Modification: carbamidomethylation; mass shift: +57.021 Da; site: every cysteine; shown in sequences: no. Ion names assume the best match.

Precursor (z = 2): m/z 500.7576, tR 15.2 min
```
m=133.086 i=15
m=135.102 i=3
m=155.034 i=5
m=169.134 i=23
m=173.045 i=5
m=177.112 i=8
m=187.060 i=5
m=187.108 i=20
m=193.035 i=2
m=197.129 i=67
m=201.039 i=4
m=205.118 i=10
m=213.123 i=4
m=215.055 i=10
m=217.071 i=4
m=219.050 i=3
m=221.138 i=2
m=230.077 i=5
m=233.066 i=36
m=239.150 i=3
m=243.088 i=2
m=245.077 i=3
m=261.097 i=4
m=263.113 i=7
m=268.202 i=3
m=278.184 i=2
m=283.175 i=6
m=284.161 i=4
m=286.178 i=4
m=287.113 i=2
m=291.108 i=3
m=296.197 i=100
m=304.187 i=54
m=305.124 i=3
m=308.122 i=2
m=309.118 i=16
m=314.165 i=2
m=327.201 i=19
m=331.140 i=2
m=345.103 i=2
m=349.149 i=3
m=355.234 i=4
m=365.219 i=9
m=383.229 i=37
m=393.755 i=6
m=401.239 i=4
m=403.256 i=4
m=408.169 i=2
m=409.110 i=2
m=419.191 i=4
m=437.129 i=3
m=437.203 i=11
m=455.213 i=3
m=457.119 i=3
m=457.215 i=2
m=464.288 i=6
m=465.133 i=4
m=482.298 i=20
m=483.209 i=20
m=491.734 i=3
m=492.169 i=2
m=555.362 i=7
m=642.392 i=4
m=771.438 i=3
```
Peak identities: y5 at 555.362, b2 at 230.077, y6 at 642.392, y7 at 771.438, y5++ at 278.184
Likeliest peptide: NDESPLGLR
Conf.: 0.90
Formula: C41H69N13O16 | Precursor mass error: +2.1 ppm | Cleavages seen: 3 of 8 | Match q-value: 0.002 | Taxon: Homo sapiens | Precursor neutral mass: 999.501 Da

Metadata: The biological material was derived from Homo sapiens. Sample conditions: strain: A375; material: melanoma cells; extract: MHC class I immunopeptides (mild acid elution); method: Orbitrap Astral, data dependent acquisition. No protease step here; the peptides were measured undigested. Peptide fragmentation: HCD.